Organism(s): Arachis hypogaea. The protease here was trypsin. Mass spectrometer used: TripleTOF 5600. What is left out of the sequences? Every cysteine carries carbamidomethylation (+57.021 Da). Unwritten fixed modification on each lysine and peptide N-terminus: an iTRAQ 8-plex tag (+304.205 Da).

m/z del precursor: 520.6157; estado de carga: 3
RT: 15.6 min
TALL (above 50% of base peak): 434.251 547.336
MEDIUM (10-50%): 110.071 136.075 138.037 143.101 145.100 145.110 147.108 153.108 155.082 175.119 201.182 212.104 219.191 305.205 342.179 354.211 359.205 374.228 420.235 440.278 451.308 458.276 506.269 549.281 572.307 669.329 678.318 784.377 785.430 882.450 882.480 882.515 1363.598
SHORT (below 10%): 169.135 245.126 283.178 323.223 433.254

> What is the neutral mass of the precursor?
M = (m/z − 1.00728) × 3 = 1558.825 Da.

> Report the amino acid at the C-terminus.
Arginine, i.e. R.

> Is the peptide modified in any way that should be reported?
Modifications to report: none.

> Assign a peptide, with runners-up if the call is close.
ELMPGGVNSPVR
Posterior probability: 99%
Other candidates: none found

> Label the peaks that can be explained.
434.251 [b1], 547.336 [b2], 785.430 [y8], 882.480 [y9], 175.119 [y1], 572.307 [y5], 354.211 [y3-NH3], 212.104 [int PGG], 155.082 [int PG], 458.276 [y4]

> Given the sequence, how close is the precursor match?
The calculated m/z equals 520.6221; accordingly, the error equals -12.3 ppm.